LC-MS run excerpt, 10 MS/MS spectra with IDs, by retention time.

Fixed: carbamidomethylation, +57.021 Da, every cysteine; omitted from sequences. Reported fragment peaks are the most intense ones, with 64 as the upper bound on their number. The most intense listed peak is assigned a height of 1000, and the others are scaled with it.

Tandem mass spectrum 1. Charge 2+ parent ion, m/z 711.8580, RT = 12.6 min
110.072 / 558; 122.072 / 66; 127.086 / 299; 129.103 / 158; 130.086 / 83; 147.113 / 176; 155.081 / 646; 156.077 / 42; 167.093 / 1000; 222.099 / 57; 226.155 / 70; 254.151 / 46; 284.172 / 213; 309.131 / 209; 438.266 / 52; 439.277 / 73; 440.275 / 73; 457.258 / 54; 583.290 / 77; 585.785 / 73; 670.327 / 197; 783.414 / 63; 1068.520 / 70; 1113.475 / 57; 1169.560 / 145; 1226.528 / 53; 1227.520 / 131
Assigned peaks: [(147.113, "y1"), (583.290, "y5"), (670.327, "y6"), (783.414, "y7"), (1068.520, "y10"), (1169.560, "y11"), (155.081, "b2"), (254.151, "b3"), (129.103, "y1-H2O"), (130.086, "y1-NH3"), (127.086, "a2"), (226.155, "a3"), (110.072, "imm H")]
Plausible peptides:
#1 GPVTGNNISHANNK (prob. 99%)
Monoisotopic mass: 1421.7011 Da | Bond coverage: 7 of 13 | Order not shown by the fragments: G1-P2, G5-N7, H10-N13

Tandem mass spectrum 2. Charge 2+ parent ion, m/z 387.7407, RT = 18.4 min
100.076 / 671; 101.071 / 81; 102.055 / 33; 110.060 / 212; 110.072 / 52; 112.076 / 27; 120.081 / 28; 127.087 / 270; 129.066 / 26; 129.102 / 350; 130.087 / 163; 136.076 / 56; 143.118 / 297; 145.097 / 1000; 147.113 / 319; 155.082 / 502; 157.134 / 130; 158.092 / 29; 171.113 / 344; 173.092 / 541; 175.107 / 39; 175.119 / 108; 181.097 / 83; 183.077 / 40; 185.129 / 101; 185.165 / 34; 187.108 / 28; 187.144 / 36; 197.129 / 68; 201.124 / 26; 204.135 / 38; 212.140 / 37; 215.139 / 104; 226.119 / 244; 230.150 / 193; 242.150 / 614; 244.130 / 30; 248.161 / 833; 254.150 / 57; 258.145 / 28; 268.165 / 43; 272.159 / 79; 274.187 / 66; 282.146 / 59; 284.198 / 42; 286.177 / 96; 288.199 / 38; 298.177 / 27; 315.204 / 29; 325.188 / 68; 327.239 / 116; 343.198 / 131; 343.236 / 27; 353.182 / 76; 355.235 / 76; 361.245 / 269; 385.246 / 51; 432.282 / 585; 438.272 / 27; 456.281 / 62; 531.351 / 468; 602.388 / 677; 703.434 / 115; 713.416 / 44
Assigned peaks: [(147.113, "y1"), (248.161, "y2"), (361.245, "y3"), (432.282, "y4"), (531.351, "y5"), (602.388, "y6"), (703.434, "y7"), (173.092, "b2"), (244.130, "b3"), (343.198, "b4"), (129.102, "y1-H2O"), (130.087, "y1-NH3"), (230.150, "y2-H2O"), (343.236, "y3-H2O"), (155.082, "b2-H2O"), (226.119, "b3-H2O"), (325.188, "b4-H2O"), (145.097, "a2"), (315.204, "a4"), (143.118, "int. AV-CO"), (157.134, "int. AI-CO"), (171.113, "int. AV"), (185.129, "int. AI"), (187.144, "int. IT-CO"), (197.129, "int. IT-H2O"), (215.139, "int. IT"), (242.150, "int. AVA"), (254.150, "int. TAV-H2O"), (268.165, "int. AIT-H2O"), (272.159, "int. TAV"), (284.198, "int. VAI"), (286.177, "int. AIT"), (355.235, "int. AVAI"), (385.246, "int. VAIT")]
Plausible peptides:
#1 ATAVAITK (prob. 99%)
Monoisotopic mass: 773.4647 Da | Bond coverage: 7 of 7 | Order not shown by the fragments: none

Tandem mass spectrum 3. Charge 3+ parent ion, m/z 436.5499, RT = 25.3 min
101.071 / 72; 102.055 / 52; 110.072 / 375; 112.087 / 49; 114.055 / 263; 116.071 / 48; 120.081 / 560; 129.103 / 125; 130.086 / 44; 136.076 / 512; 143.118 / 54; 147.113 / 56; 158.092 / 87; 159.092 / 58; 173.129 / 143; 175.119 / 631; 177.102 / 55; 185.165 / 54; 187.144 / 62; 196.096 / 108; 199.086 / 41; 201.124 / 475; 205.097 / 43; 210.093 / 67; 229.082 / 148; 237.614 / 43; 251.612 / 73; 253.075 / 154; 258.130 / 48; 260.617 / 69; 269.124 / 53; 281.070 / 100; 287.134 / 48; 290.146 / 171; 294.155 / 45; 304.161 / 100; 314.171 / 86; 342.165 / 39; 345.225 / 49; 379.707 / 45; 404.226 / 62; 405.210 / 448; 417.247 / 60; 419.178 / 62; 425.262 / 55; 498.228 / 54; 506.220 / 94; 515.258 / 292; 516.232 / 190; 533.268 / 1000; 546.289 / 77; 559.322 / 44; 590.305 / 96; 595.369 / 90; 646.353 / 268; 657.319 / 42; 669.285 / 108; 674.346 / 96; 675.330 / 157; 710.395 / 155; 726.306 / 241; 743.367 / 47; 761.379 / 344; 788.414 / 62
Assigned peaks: [(175.119, "y1"), (304.161, "y2"), (417.247, "y3"), (546.289, "y4"), (675.330, "y5"), (788.414, "y6"), (419.178, "b4"), (210.093, "b4++"), (260.617, "b5++"), (158.092, "y1-NH3"), (287.134, "y2-NH3"), (657.319, "y5-H2O"), (533.268, "y9-H2O++"), (251.612, "b5-H2O++"), (102.055, "imm E"), (110.072, "imm H"), (112.087, "imm R-NH3")]
Plausible peptides:
#1 HSGHTLEEIER (prob. 99%)
Monoisotopic mass: 1306.6266 Da | Bond coverage: 7 of 10 | Order not shown by the fragments: H1-H4

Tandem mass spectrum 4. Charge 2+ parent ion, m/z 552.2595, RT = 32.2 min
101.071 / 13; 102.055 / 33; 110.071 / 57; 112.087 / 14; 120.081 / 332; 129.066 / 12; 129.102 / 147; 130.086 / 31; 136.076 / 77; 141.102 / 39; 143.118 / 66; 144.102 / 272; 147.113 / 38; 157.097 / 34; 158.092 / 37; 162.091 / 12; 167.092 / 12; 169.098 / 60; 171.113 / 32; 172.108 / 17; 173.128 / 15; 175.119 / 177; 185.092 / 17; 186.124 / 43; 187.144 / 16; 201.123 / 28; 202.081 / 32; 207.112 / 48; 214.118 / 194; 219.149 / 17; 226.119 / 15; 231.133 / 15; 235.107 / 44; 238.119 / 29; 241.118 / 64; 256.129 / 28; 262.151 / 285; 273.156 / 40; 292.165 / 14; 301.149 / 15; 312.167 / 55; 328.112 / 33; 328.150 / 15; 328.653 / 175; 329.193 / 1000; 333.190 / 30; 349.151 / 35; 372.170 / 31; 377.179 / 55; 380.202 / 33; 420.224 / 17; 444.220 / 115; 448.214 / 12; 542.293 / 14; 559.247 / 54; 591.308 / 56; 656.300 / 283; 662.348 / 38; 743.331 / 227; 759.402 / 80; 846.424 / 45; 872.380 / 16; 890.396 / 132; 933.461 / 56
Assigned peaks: [(175.119, "y1"), (329.193, "y3"), (444.220, "y4"), (559.247, "y5"), (656.300, "y6"), (328.653, "y6++"), (743.331, "y7"), (372.170, "y7++"), (890.396, "y8"), (214.118, "b3"), (448.214, "b5"), (872.380, "b9"), (158.092, "y1-NH3"), (312.167, "y3-NH3"), (186.124, "a3"), (420.224, "a5"), (129.102, "int. GV-CO"), (157.097, "int. GV"), (185.092, "int. SP"), (207.112, "int. FS-CO"), (235.107, "int. FS"), (328.112, "int. PDD"), (112.087, "imm R-NH3"), (120.081, "imm F")]
Plausible peptides:
#1 GGVFSPDDPGR (prob. 99%)
Monoisotopic mass: 1102.5043 Da | Bond coverage: 8 of 10 | Order not shown by the fragments: G1-V3

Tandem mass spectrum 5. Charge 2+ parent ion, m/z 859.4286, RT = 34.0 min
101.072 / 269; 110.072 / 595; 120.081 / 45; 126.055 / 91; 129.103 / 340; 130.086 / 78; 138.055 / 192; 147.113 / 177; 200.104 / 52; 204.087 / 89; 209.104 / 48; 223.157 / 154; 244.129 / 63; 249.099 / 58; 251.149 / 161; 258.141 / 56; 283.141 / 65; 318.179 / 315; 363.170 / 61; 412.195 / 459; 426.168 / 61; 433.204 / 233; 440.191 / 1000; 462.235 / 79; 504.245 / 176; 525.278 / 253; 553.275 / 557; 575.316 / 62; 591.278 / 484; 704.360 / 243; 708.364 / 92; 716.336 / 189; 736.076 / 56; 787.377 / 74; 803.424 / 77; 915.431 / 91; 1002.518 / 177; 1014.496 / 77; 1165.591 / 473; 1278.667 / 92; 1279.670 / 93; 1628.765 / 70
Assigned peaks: [(147.113, "y1"), (318.179, "y3"), (433.204, "y4"), (504.245, "y5"), (591.278, "y6"), (704.360, "y7"), (803.424, "y8"), (1002.518, "y10"), (1165.591, "y11"), (1278.667, "y12"), (708.364, "y13++"), (440.191, "b4"), (553.275, "b5"), (716.336, "b6"), (787.377, "b7"), (915.431, "b8"), (1014.496, "b9"), (129.103, "y1-H2O"), (130.086, "y1-NH3"), (244.129, "y2-NH3"), (412.195, "a4"), (525.278, "a5"), (200.104, "int. AQ"), (223.157, "int. HI-CO"), (251.149, "int. HI"), (363.170, "int. YAQ"), (462.235, "int. YAQV"), (101.072, "imm Q"), (110.072, "imm H"), (1279.670, "y12 M+1")]
Plausible peptides:
#1 SSQHIYAQVISADGNK (prob. 99%)
Monoisotopic mass: 1716.8431 Da | Bond coverage: 12 of 15 | Order not shown by the fragments: S1-Q3, G14-N15

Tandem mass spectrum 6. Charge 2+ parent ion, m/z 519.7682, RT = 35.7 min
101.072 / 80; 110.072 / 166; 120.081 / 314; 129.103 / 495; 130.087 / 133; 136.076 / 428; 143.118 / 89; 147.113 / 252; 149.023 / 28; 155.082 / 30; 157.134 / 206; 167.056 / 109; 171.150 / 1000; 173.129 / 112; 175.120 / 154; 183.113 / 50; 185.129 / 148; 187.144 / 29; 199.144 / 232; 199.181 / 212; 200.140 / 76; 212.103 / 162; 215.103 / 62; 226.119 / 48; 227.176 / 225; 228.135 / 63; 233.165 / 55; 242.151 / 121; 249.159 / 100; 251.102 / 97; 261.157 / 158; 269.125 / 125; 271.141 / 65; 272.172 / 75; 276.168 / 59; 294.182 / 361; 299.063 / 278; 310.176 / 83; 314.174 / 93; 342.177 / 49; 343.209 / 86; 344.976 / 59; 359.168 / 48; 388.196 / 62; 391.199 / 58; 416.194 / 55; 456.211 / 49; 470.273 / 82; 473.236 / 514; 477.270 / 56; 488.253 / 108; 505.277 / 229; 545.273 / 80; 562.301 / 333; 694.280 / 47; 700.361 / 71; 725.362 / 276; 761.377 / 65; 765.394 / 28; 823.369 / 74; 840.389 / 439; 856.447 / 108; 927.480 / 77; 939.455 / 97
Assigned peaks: [(147.113, "y1"), (294.182, "y2"), (505.277, "y4"), (562.301, "y5"), (725.362, "y6"), (840.389, "y7"), (939.455, "y8"), (199.144, "b2"), (314.174, "b3"), (129.103, "y1-H2O"), (130.087, "y1-NH3"), (276.168, "y2-H2O"), (391.199, "y3-NH3"), (488.253, "y4-NH3"), (545.273, "y5-NH3"), (823.369, "y7-NH3"), (171.150, "a2"), (155.082, "int. GP"), (212.103, "int. PN"), (215.103, "int. VD"), (269.125, "int. GPN"), (416.194, "int. GPNF"), (120.081, "imm F"), (136.076, "imm Y")]
Plausible peptides:
#1 VVDYGPNFK (prob. 99%)
Monoisotopic mass: 1037.5182 Da | Bond coverage: 7 of 8 | Order not shown by the fragments: P6-N7

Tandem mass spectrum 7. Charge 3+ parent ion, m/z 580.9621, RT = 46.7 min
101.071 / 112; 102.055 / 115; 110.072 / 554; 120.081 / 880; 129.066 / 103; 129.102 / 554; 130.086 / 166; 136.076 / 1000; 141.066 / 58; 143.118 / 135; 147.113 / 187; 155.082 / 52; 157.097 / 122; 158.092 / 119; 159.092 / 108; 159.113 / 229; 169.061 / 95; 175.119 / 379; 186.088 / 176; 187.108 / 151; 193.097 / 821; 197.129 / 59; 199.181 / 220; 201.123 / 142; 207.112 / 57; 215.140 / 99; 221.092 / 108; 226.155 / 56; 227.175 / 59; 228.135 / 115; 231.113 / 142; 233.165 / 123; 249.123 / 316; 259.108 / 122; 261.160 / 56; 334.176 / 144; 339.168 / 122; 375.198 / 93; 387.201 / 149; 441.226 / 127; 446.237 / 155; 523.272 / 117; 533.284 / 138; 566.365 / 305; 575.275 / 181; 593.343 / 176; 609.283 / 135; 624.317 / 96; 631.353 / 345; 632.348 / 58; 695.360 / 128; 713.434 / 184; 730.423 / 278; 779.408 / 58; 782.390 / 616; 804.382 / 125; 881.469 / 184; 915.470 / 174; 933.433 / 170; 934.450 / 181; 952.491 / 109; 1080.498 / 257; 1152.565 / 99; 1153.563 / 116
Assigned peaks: [(175.119, "y1"), (523.272, "y5"), (624.317, "y6"), (695.360, "y7"), (782.390, "y8"), (881.469, "y9"), (441.226, "y9++"), (952.491, "y10"), (158.092, "y1-NH3"), (259.108, "b2-H2O"), (102.055, "a1"), (249.123, "a2"), (575.275, "p-NH3+++"), (110.072, "imm H"), (120.081, "imm F")]
Plausible peptides:
#1 EFGVELNAVSATGPHGR (prob. 90%)
Monoisotopic mass: 1739.8591 Da | Bond coverage: 7 of 16 | Order not shown by the fragments: E1-N7, G13-G16
Apparently also in the isolation window: GYGFVHFETQEAAER (3+, m/z 580.94): b2 221.092, y3 375.198, y4 446.237, y7 804.382, y9 1080.498

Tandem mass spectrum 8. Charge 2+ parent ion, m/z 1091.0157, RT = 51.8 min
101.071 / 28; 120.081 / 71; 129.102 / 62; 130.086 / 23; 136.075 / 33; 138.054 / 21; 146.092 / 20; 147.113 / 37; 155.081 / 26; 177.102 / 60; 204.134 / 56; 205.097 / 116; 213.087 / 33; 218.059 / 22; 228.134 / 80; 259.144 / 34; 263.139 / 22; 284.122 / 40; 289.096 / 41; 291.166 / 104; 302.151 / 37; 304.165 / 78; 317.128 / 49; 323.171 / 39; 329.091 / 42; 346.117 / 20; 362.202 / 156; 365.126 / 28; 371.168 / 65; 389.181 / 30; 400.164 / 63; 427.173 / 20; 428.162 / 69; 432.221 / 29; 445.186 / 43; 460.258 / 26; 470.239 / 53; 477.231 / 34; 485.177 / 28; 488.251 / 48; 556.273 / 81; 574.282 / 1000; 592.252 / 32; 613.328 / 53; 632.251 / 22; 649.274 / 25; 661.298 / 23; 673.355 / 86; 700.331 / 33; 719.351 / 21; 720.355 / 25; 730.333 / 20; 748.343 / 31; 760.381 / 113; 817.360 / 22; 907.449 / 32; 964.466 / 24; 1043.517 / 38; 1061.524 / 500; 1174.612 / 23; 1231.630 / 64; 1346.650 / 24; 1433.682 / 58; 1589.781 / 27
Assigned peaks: [(147.113, "y1"), (204.134, "y2"), (291.166, "y3"), (362.202, "y4"), (477.231, "y5"), (574.282, "y6"), (673.355, "y7"), (760.381, "y8"), (907.449, "y9"), (964.466, "y10"), (1061.524, "y11"), (1174.612, "y12"), (1231.630, "y13"), (1346.650, "y14"), (1433.682, "y15"), (1589.781, "y17"), (205.097, "b2"), (304.165, "b3"), (432.221, "b4"), (592.252, "b5"), (649.274, "b6"), (748.343, "b7"), (129.102, "y1-H2O"), (130.086, "y1-NH3"), (556.273, "y6-H2O"), (1043.517, "y11-H2O"), (632.251, "b6-NH3"), (730.333, "b7-H2O"), (817.360, "b8-H2O"), (177.102, "a2"), (155.081, "int. PG"), (213.087, "int. PD"), (218.059, "int. CG"), (228.134, "int. VQ"), (284.122, "int. PDA"), (289.096, "int. QC"), (302.151, "int. PGF"), (317.128, "int. CGV"), (346.117, "int. QCG"), (389.181, "int. PGFS"), (445.186, "int. VQCG"), (488.251, "int. PGFSV"), (101.071, "imm Q"), (120.081, "imm F")]
Plausible peptides:
#1 GFVQCGVSDGLPGFSVPDASGK (prob. 99%)
Monoisotopic mass: 2180.0208 Da | Bond coverage: 20 of 21 | Order not shown by the fragments: G1-F2

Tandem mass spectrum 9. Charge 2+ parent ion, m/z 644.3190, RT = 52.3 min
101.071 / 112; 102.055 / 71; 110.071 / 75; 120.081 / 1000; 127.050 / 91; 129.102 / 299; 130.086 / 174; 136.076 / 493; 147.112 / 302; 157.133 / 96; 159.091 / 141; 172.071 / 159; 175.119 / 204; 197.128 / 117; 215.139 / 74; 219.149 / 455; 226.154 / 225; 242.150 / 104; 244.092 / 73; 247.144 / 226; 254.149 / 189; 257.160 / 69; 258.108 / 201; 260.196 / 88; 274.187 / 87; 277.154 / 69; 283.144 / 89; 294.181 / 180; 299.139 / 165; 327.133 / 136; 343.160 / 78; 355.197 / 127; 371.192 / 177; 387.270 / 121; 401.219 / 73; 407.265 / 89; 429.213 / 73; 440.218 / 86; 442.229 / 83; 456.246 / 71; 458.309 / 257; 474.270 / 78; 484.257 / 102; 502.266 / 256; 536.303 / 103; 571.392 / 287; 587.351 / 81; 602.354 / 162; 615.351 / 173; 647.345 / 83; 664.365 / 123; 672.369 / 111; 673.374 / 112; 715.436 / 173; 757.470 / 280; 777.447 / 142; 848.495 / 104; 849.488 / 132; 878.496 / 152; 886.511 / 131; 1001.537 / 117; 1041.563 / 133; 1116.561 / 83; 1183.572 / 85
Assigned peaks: [(175.119, "y1"), (274.187, "y2"), (387.270, "y3"), (458.309, "y4"), (571.392, "y5"), (757.470, "y6"), (886.511, "y7"), (1001.537, "y8"), (1116.561, "y9"), (172.071, "b2"), (257.160, "y2-NH3"), (102.055, "imm E"), (159.091, "imm W")]
Plausible peptides:
#1 NGDDEWLAIVR (prob. 99%)
Monoisotopic mass: 1286.6255 Da | Bond coverage: 9 of 10 | Order not shown by the fragments: N1-G2

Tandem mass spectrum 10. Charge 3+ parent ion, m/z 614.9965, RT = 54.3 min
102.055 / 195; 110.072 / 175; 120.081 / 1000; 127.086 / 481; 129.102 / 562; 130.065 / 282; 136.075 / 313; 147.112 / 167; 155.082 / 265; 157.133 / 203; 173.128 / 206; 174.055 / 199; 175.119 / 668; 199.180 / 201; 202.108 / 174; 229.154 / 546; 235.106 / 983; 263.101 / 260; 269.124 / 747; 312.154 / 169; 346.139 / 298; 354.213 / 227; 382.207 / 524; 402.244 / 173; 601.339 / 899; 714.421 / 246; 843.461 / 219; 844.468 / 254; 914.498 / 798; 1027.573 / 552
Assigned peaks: [(175.119, "y1"), (402.244, "y3"), (601.339, "y5"), (714.421, "y6"), (843.461, "y7"), (914.498, "y8"), (1027.573, "y9"), (263.101, "b2"), (346.139, "b3-H2O"), (235.106, "a2"), (127.086, "int. PG-CO"), (155.082, "int. PG"), (269.124, "int. PGN"), (382.207, "int. PGNI"), (102.055, "imm E"), (120.081, "imm F")]
Plausible peptides:
#1 DFTAPGNIIAEIAQLNR (prob. 99%)
Monoisotopic mass: 1841.9636 Da | Bond coverage: 8 of 16 | Order not shown by the fragments: D1-F2, T3-I8, A13-Q14, L15-N16

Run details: enzyme=trypsin. Fragmentation: HCD; instrument: Q Exactive HF.